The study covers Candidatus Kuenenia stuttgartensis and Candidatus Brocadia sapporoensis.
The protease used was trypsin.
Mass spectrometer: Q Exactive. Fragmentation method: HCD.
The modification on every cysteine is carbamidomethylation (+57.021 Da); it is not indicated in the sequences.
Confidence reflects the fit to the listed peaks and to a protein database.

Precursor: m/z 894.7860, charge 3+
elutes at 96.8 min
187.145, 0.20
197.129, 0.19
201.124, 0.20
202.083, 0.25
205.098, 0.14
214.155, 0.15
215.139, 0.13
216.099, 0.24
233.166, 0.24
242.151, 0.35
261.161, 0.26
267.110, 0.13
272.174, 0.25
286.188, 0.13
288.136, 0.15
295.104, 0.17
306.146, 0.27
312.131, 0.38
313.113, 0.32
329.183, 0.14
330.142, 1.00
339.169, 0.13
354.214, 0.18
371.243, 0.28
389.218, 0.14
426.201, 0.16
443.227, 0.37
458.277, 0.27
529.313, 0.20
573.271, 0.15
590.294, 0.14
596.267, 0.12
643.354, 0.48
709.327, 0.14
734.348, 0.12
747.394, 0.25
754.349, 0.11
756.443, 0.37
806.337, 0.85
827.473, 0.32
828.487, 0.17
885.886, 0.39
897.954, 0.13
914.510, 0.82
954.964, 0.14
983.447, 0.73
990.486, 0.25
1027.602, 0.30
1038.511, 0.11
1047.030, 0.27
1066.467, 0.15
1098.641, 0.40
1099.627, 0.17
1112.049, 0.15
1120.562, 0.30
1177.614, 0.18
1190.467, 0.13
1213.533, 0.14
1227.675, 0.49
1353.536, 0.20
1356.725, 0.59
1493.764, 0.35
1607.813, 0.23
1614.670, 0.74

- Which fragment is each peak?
  371.243 -> y3, 458.277 -> y4, 529.313 -> y5, 643.354 -> y6, 756.443 -> y7, 827.473 -> y8, 914.510 -> y9, 1027.602 -> y10, 1098.641 -> y11, 1227.675 -> y12, 1356.725 -> y13, 1493.764 -> y14, 747.394 -> y14(2+), 1607.813 -> y15, 954.964 -> y17(2+), 990.486 -> y18(2+), 1047.030 -> y19(2+), 1120.562 -> y20(2+), 202.083 -> b2, 330.142 -> b3, 443.227 -> b4, 590.294 -> b5, 354.214 -> y3-NH3, 1038.511 -> y19-NH3(2+), 1112.049 -> y20-NH3(2+), 312.131 -> b3-H2O, 313.113 -> b3-NH3, 426.201 -> b4-NH3, 573.271 -> b5-NH3, 197.129 -> PV internal, 201.124 -> LS internal, 214.155 -> QL-CO internal, 216.099 -> SQ internal, 233.166 -> LF-CO internal, 242.151 -> QL internal, 261.161 -> LF internal, 267.110 -> HE internal, 329.183 -> SQL internal, 389.218 -> QLF internal

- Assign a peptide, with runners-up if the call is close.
  1) NSQLFIADWNHEEALSALNASPVR, probability 0.99

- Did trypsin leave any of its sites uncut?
  None were missed.

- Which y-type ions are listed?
  y3, y4, y5, y6, y7, y8, y9, y10, y11, y12, y13, y14, y15, y17, y18, y19 and y20.